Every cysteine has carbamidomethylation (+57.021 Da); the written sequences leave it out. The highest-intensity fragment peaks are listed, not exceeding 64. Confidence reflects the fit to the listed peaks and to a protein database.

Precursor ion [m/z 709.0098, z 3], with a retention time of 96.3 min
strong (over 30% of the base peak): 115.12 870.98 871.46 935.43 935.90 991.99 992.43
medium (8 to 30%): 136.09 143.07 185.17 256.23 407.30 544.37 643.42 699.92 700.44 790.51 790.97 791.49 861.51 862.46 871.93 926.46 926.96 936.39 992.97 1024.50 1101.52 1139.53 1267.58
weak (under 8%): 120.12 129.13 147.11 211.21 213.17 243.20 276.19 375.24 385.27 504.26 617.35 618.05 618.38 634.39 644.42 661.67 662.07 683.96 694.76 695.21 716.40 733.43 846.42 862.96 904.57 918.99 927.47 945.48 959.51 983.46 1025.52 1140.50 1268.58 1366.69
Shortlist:
#1 (carb)-VIECDVVKDYAFVHMEK - good
Mods: carbamylation on the N-terminus | Calculated monoisotopic mass: 2124.0020 Da | Mass error: +2.6 ppm | Matched intensity: 54% | Bond coverage: 15 of 16 | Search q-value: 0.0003 | Residues the ladder does not order: D5-V6
What each peak is: 115.12 [a1], 120.12 [imm F], 129.13 [y1-H2O], 136.09 [imm Y], 143.07 [b1], 147.11 [y1], 256.23 [b2], 276.19 [y2], 385.27 [b3], 407.30 [y3], 544.37 [y4], 634.39 [y10^2], 643.42 [y5], 644.42 [y5+i], 683.96 [y11^2], 790.51 [y6], 790.97 [y13^2], 861.51 [y7], 870.98 [y14^2], 926.46 [y15-H2O^2], 935.43 [y15^2], 991.99 [y16^2], 1024.50 [y8], 1025.52 [y8+i], 1101.52 [b9], 1139.53 [y9], 1140.50 [y9+i], 1267.58 [y10], 1268.58 [y10+i], 1366.69 [y11]

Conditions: Source organism: Homo sapiens. The peptides come from proteins digested with trypsin. Fragmentation was carried out by HCD, with Orbitrap Fusion Lumos as the instrument. Low-resolution MS/MS; allow 0.5 m/z on fragment masses.